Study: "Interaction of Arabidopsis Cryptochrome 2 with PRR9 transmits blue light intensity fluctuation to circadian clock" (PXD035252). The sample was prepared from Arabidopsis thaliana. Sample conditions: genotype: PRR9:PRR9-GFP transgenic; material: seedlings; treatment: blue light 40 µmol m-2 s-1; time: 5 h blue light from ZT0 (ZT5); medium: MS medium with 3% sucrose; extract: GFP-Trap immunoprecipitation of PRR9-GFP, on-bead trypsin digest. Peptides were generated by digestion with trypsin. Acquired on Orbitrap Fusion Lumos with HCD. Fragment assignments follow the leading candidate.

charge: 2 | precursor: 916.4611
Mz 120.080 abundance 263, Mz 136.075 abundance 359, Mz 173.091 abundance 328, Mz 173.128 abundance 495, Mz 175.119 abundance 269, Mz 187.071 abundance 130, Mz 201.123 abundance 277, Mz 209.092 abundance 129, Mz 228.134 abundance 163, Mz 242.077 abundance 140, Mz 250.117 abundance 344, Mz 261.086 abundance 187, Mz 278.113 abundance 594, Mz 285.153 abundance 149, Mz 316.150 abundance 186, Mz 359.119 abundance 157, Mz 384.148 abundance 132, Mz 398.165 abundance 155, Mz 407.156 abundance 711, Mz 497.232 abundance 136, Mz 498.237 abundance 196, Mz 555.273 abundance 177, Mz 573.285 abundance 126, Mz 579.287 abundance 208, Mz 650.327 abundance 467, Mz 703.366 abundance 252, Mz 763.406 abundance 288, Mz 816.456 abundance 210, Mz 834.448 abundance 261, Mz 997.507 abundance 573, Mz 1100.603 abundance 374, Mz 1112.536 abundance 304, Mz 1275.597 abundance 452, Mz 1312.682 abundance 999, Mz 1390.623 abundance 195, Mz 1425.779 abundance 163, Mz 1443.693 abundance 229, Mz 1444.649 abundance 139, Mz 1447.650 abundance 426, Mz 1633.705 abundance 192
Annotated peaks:
136.075: immonium Y
175.119: y1
228.134: internal-QV
250.117: a2
261.086: b2-NH3
278.113: b2
285.153: internal-GQV
398.165: internal-PDGQ
407.156: b3
497.232: internal-PDGQV
703.366: y6
816.456: y7
1100.603: y10
1312.682: y12
1425.779: y13
Assignment: NYELPDGQVITIGAE[+57.0215]R
Chance of being right: 35%